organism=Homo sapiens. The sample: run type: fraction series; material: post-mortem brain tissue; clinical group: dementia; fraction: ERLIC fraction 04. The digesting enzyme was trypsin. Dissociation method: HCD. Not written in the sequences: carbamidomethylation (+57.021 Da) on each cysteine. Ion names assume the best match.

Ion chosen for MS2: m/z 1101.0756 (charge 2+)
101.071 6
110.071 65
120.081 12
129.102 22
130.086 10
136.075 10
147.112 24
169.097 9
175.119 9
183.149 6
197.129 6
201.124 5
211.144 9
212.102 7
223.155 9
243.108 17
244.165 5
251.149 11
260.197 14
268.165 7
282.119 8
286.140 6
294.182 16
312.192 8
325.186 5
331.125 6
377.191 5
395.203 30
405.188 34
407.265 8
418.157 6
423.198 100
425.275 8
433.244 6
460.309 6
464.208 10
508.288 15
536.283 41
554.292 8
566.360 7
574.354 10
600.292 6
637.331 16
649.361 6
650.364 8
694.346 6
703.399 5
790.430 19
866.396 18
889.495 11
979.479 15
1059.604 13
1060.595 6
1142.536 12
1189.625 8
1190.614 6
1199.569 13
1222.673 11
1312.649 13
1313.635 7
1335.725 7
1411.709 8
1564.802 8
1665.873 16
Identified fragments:
147.112 → y1 +K
260.197 → y2 +I
460.309 → y4 +SL
574.354 → y5 +N
703.399 → y6 +E
790.430 → y7 +S
889.495 → y8 +V
1059.604 → y10 +GI
1222.673 → y11 +Y
1335.725 → y12 +I
1564.802 → y15 +GGD
1665.873 → y16 +T
286.140 → b3 +[+42.0106]-VGS
423.198 → b4 +H
536.283 → b5 +I
637.331 → b6 +T
694.346 → b7 +G
866.396 → b9 +GD
979.479 → b10 +I
1142.536 → b11 +Y
1199.569 → b12 +G
600.292 → b12^2+
1312.649 → b13 +I
1411.709 → b14 +V
129.102 → y1-H2O
130.086 → y1-NH3
405.188 → b4-H2O
395.203 → a4
508.288 → a5
201.124 → internal SL
223.155 → internal HI-CO
251.149 → internal HI
282.119 → internal GSH
331.125 → internal SEN
418.157 → internal SENS
433.244 → internal YGIV
110.071 → Imm-H
136.075 → Imm-Y
Shortlist:
  [+42.0106]-VGSHITGGDIYGIVSENSLIK	very strong
PTMs: acetylation on the N-terminus; Share of listed intensity explained: 76%; Cleavages seen: 16 of 20; Protein's organism: Homo sapiens; Observed mass: 2200.137 Da; Order not fixed by the main ion series: V1-S3, G8-D9, S18-L19